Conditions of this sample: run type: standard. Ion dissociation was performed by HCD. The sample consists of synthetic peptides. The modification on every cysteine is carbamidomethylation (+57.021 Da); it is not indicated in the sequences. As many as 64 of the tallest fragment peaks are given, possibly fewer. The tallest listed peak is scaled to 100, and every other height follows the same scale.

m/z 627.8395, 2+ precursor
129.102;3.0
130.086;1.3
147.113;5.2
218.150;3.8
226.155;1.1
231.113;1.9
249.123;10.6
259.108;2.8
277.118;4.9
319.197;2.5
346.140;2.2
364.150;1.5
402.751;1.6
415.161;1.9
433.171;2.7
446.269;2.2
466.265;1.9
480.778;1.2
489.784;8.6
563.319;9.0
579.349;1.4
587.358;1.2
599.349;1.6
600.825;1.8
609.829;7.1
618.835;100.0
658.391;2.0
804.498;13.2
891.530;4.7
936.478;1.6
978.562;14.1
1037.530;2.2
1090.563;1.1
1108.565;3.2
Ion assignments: [(147.113, "y1 +K"), (218.150, "y2 +A"), (319.197, "y3 +T"), (466.265, "y4 +F"), (579.349, "y5 +L"), (804.498, "y7 +PK"), (402.751, "y7(2+)"), (891.530, "y8 +S"), (446.269, "y8(2+)"), (978.562, "y9 +S"), (489.784, "y9(2+)"), (563.319, "y10(2+) +F"), (277.118, "b2 +EF"), (364.150, "b3 +S"), (936.478, "b8"), (1037.530, "b9 +T"), (1108.565, "b10 +A"), (129.102, "y1-H2O"), (130.086, "y1-NH3"), (480.778, "y9-H2O(2+)"), (259.108, "b2-H2O"), (346.140, "b3-H2O"), (433.171, "b4-H2O"), (1090.563, "b10-H2O"), (249.123, "a2"), (618.835, "parent-H2O(2+)"), (226.155, "int PK"), (587.358, "int PKLFT"), (658.391, "int PKLFTA")]
Match: EFSSPKLFTAK (99%)
Modifications: none; Molecular formula: C59H91N13O17; Theoretical neutral mass: 1253.6656 Da; Error: -0.9 ppm; Matched intensity: 94%; Backbone bonds with an ion: 9 of 10; Precursor neutral mass: 1253.664 Da; Residues the ladder does not order: P5-K6